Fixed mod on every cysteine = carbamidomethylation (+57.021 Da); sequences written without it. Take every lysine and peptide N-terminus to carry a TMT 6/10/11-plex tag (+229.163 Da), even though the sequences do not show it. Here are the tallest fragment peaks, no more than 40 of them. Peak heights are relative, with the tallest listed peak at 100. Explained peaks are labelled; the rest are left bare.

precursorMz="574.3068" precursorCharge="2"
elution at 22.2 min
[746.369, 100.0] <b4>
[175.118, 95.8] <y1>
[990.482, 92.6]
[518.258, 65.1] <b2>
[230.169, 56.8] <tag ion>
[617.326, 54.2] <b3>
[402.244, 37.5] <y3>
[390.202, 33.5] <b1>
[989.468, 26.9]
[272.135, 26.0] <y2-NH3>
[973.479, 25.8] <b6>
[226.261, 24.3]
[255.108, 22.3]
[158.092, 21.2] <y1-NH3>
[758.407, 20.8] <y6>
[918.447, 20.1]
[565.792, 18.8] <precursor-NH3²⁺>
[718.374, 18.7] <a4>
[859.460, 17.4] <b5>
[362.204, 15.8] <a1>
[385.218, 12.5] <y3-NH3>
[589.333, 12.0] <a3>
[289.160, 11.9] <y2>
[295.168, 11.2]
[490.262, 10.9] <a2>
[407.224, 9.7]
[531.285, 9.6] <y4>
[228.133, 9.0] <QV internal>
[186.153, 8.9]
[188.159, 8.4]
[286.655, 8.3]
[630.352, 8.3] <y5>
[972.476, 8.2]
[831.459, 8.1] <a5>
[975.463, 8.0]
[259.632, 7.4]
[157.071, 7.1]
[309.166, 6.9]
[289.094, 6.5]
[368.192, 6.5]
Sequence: CQVELNR, probability 0.99
PTMs: only the fixed ones
Calculated monoisotopic mass: 1146.6018 Da
Explained intensity: 71%
Source protein: Large ribosomal subunit protein bL20m (MRPL20, Q9BYC9)
Residues: 93-99
Protein's organism: Homo sapiens
Neutral mass: 1146.599 Da
Order taken from the database: none

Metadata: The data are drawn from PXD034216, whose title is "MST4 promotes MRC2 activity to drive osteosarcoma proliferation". The specimen is from Homo sapiens. The enzyme used for digestion was trypsin. MS2 spectra: HCD, acquired on Orbitrap Fusion.